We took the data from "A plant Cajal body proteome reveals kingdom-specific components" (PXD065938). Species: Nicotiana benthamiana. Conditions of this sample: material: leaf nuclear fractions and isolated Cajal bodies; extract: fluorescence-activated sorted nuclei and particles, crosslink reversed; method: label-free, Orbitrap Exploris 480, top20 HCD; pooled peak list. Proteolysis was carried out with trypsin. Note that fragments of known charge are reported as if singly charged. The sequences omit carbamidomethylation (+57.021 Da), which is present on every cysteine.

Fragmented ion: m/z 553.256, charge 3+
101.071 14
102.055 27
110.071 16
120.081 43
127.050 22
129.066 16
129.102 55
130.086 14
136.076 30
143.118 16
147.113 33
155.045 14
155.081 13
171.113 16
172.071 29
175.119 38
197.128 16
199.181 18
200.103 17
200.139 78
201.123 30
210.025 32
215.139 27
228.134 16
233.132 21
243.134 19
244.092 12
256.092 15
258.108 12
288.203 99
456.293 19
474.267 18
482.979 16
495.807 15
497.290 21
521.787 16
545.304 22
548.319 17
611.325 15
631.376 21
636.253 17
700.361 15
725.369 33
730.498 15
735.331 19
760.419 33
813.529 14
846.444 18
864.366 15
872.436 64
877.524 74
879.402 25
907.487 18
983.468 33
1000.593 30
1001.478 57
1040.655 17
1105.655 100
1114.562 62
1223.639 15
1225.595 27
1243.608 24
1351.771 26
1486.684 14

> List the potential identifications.
1. GNNEELEFNHADLR (99%)

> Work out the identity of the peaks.
immonium E at 102.055, immonium H at 110.071, immonium F at 120.081, b2-NH3 at 155.045, b2 at 172.071, y1 at 175.119, y2 at 288.203, y4 at 474.267, y5 at 611.325, y6 at 725.369, y12-NH3^2 at 735.331, y7 at 872.436, y8-H2O at 983.468, y8 at 1001.478, y9 at 1114.562, y10-H2O at 1225.595, y10 at 1243.608, y12 at 1486.684

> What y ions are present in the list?
y1, y2, y4, y5, y6, y7, y8, y9, y10 and y12.

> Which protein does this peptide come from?
Uncharacterized protein LOC104228663 (LOC104228663, A0A1U7WZ15, Nicotiana sylvestris), residues 296 to 309.

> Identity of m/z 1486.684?
The signal at m/z 1486.684 is annotated y12: the last 12 residues (NEELEFNHADLR), charge 1+.

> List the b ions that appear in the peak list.
b2.